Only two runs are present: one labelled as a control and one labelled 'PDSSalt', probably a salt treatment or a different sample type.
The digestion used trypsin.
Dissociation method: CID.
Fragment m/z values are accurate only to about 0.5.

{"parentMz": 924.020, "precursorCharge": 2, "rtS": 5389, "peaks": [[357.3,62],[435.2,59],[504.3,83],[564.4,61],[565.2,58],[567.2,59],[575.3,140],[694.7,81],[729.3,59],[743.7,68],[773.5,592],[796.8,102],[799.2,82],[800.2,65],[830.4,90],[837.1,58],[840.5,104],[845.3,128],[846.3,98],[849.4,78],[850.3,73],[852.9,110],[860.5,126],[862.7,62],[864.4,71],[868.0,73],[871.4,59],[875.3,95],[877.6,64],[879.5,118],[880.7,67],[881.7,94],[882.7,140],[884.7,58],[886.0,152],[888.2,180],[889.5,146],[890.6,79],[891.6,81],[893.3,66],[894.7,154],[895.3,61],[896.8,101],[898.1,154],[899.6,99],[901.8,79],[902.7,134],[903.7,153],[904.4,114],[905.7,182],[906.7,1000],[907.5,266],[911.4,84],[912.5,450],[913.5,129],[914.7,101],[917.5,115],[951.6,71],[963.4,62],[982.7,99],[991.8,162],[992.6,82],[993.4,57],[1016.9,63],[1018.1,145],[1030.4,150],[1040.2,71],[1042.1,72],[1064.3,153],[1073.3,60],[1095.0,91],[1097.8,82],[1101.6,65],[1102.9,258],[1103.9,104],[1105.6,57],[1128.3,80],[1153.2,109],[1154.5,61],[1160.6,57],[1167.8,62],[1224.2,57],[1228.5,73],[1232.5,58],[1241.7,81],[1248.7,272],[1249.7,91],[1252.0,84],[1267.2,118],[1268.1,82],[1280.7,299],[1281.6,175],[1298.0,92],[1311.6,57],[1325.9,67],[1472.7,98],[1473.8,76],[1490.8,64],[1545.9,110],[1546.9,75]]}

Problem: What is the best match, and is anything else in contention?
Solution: TSIPSIFAIGDVAAFPLK, 99%

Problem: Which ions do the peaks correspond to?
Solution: 773.5 is y15++ | 912.5 is b9-H2O | 1248.7 is y12 | 1030.4 is y10 | 575.3 is y5 | 913.5 is b9-H2O 13C | 860.5 is y8 | 917.5 is y9 | 1545.9 is y15 | 1472.7 is b15-H2O | 1249.7 is y12 13C | 504.3 is y4 | 1473.8 is b15-H2O 13C | 1546.9 is y15 13C | 1101.6 is y11 | 1490.8 is b15 | 357.3 is y3

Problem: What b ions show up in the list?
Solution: b15.

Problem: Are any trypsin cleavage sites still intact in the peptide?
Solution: None.

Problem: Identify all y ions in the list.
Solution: y3, y4, y5, y8, y9, y10, y11, y12 and y15.

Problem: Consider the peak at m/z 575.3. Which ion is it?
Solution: For m/z 575.3, the assignment is y5: the last 5 residues (AFPLK), charge 1+.